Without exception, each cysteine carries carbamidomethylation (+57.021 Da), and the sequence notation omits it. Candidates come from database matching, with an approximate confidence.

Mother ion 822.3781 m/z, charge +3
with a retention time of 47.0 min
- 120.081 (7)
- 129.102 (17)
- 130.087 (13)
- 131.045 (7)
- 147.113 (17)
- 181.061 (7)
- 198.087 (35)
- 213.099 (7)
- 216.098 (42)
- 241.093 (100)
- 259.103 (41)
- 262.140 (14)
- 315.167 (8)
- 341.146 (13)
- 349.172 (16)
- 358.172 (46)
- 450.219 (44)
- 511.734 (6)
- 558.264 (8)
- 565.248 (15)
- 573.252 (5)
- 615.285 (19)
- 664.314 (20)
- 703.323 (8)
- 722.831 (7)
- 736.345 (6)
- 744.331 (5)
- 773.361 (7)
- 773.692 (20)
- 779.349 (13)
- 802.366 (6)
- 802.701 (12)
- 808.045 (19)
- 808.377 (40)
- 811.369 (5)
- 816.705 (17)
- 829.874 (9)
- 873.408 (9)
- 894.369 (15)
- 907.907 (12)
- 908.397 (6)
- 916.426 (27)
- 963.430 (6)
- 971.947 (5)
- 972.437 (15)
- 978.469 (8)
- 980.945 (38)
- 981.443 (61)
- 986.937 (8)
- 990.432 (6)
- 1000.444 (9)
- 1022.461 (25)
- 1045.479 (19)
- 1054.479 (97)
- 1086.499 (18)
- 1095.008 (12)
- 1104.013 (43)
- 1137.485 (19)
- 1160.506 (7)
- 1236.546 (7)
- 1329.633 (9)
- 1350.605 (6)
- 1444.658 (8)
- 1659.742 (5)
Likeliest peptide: (carb)-SQVFESTRHNVDKDDVDTSDK (confidence 0.90)
Theoretical neutral mass: 2464.1102 Da; Error: +0.9 ppm; Bonds covered: 18 of 20; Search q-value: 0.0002; Measured neutral mass: 2464.112 Da; Order not shown by the fragments: S6-R8
Interpreted peaks: imm. F at 120.081 | y1-H2O at 129.102 | y1-NH3 at 130.087 | b1 at 131.045 | y1 at 147.113 | b2-H2O at 241.093 | b2 at 259.103 | y2 at 262.140 | b3-NH3 at 341.146 | y3 at 349.172 | b3 at 358.172 | y4 at 450.219 | y9++ at 511.734 | b9++ at 558.264 | y5 at 565.248 | b10++ at 615.285 | y6 at 664.314 | y18+++ at 703.323 | y19+++ at 736.345 | y13++ at 744.331 | y7 at 779.349 | p-NH3+++ at 816.705 | y8 at 894.369 | y16-NH3++ at 907.907 | y16++ at 916.426 | y17-H2O++ at 971.947 | y17-NH3++ at 972.437 | b8 at 978.469 | y17++ at 980.945 | y17++ isotope at 981.443 | y9 at 1022.461 | y18-H2O++ at 1045.479 | y18++ at 1054.479 | y19-H2O++ at 1095.008 | y19++ at 1104.013 | y10 at 1137.485 | y11 at 1236.546 | y12 at 1350.605

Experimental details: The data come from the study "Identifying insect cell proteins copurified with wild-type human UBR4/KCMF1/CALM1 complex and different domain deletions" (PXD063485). This one is from Trichoplusia ni. The sample: strain: High Five cells; material: purified recombinant human UBR4/KCMF1/CALM1 complex with copurified insect proteins; extract: HisTrap affinity and size-exclusion purification. enzyme=trypsin. Acquisition: HCD on Orbitrap Exploris 480.